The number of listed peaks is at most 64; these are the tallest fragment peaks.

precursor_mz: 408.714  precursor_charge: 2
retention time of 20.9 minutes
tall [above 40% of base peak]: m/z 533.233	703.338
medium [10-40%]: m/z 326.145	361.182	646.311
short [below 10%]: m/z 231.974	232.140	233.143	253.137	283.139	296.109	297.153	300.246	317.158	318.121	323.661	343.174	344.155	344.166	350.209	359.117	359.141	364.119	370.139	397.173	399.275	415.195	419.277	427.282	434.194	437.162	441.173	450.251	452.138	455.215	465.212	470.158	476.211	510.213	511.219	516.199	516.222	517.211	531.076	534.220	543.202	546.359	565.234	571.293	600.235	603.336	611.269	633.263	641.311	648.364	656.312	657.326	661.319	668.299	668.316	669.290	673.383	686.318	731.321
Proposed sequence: IGLGDEGR (99%)
Mods: none; Elemental formula: C33H57N11O13; Theoretical neutral mass: 815.4137 Da; Intensity explained: 69%; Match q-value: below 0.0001; Precursor neutral mass: 815.413 Da; Residues the ladder does not order: G7-R8
What each peak is:
703.34	y7
533.23	y5
361.18	y3
646.31	y6
344.16	y3-NH3
476.21	y4
516.20	y5-NH3
323.66	y6²⁺
686.32	y7-NH3
359.12	int. GDEG
343.17	y3-H2O
232.14	y2

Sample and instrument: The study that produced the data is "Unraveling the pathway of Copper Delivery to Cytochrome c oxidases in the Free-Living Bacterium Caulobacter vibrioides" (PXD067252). The sample was sourced from Caulobacter vibrioides NA1000. Sample details: strain: NA1000; material: whole cells. The protein sample was treated with trypsin for digestion. Mass spectrometer: timsTOF Pro.